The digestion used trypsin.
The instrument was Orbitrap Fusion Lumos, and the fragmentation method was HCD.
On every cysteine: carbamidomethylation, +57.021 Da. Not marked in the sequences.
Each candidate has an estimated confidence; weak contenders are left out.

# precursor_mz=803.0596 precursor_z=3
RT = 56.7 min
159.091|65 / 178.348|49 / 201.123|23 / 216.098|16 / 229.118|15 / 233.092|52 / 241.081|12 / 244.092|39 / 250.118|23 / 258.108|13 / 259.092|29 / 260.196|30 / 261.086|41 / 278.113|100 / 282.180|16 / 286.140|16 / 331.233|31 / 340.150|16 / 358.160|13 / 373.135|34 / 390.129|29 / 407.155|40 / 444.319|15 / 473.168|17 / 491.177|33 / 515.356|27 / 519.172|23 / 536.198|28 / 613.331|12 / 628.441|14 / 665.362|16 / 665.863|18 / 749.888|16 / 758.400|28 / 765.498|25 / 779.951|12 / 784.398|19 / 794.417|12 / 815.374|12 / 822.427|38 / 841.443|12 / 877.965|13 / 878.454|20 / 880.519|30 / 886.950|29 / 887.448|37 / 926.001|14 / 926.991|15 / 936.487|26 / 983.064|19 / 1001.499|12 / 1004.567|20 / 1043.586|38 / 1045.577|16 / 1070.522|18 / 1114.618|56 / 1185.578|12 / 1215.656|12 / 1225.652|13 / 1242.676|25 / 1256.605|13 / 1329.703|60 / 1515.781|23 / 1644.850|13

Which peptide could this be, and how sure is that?
1) YNEEVEGAWSQAYDHLALAIK (confidence 0.99)

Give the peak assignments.
* 260.196 = y2
* 331.233 = y3
* 444.319 = y4
* 515.356 = y5
* 628.441 = y6
* 765.498 = y7
* 880.519 = y8
* 1043.586 = y9
* 1114.618 = y10
* 1242.676 = y11
* 1329.703 = y12
* 665.362 = y12²⁺
* 1515.781 = y13
* 758.400 = y13²⁺
* 822.427 = y15²⁺
* 886.950 = y16²⁺
* 936.487 = y17²⁺
* 278.113 = b2
* 407.155 = b3
* 536.198 = b4
* 1225.652 = y11-NH3
* 613.331 = y11-NH3²⁺
* 749.888 = y13-NH3²⁺
* 261.086 = b2-NH3
* 390.129 = b3-NH3
* 519.172 = b4-NH3
* 250.118 = a2
* 201.123 = int EV-CO
* 216.098 = int SQ
* 229.118 = int EV
* 241.081 = int EE-H2O
* 244.092 = int NE
* 258.108 = int EGA
* 259.092 = int EE
* 286.140 = int VEG
* 340.150 = int EEV-H2O
* 358.160 = int EEV
* 373.135 = int NEE
* 159.091 = imm. W
* 665.863 = y12²⁺ M+1
* 887.448 = y16²⁺ M+1

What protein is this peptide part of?
Anaerobic nitrite reductase AHB2 (AHB2, O24521), residues 130 to 150 (shared; other genes: 2).

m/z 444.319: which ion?
m/z 444.319 is y4: the last 4 residues (LAIK), charge 1+.

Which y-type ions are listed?
y2, y3, y4, y5, y6, y7, y8, y9, y10, y11, y12, y13, y15, y16 and y17.